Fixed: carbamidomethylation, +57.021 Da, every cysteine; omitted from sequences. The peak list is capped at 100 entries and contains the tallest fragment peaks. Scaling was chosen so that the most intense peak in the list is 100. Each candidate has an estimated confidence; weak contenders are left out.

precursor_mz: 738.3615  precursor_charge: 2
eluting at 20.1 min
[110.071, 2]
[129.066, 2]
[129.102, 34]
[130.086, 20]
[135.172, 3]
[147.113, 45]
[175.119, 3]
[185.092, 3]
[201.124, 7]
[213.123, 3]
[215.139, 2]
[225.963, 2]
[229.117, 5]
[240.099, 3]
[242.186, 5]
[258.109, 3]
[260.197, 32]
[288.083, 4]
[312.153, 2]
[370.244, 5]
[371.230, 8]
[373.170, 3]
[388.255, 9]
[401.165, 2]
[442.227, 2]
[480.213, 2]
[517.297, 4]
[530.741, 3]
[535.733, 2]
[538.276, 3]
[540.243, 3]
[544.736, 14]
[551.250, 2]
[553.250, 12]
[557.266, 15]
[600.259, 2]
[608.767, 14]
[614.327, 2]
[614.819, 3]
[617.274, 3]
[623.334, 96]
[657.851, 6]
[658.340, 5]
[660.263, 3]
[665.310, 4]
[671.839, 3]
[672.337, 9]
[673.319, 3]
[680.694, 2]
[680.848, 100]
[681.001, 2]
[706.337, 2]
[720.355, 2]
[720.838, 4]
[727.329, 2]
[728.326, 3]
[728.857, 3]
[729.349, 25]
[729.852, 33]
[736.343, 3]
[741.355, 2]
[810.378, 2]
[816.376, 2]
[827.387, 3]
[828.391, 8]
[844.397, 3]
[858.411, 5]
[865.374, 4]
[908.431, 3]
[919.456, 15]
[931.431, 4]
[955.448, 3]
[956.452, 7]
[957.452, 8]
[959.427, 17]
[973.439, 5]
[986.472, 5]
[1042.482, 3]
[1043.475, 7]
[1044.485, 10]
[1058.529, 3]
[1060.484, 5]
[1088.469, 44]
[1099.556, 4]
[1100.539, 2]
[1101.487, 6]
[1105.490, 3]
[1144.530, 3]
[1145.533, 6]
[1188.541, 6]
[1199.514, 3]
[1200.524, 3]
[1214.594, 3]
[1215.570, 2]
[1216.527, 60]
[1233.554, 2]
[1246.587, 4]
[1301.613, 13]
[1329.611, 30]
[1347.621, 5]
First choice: DN(deam)GIRPSSMEQLK
Probability correct: 0.99
Elemental formula: C60H102N18O23S; Bond coverage: 11 of 12; Observed mass: 1474.708 Da
Interpreted peaks: 129.102 y1-H2O; 130.086 y1-NH3; 147.113 y1; 185.092 internal-PS; 240.099 internal-EQ-H2O; 242.186 y2-H2O; 258.109 internal-EQ; 260.197 y2; 288.083 b3; 370.244 y3-H2O; 371.230 y3-NH3; 373.170 a4; 388.255 y3; 401.165 b4; 480.213 b9++; 517.297 y4; 535.733 b10-H2O++; 538.276 y9++; 540.243 b5-NH3; 544.736 b10++; 557.266 b5; 600.259 b11-NH3++; 608.767 b11++; 614.327 y11-H2O++; 614.819 y11-NH3++; 623.334 y11++; 660.263 internal-PSSMEQ; 665.310 b12++; 671.839 y12-H2O++; 672.337 y12-NH3++; 680.848 y12++; 729.852 parent-NH3++; 741.355 b7; 810.378 b8-H2O; 828.391 b8; 919.456 y8; 931.431 a9; 959.427 b9; 1058.529 y9-NH3; 1088.469 b10; 1216.527 b11; 1301.613 a12; 1329.611 b12

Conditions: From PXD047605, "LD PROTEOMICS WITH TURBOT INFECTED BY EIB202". In terms of species, the sample is from Scophthalmus maximus. Sample details: material: liver lipid droplets; time: 48 hours post-injection; treatment: PBS injection (control). For digestion, trypsin was used. Instrument: Q Exactive HF; fragmentation: HCD.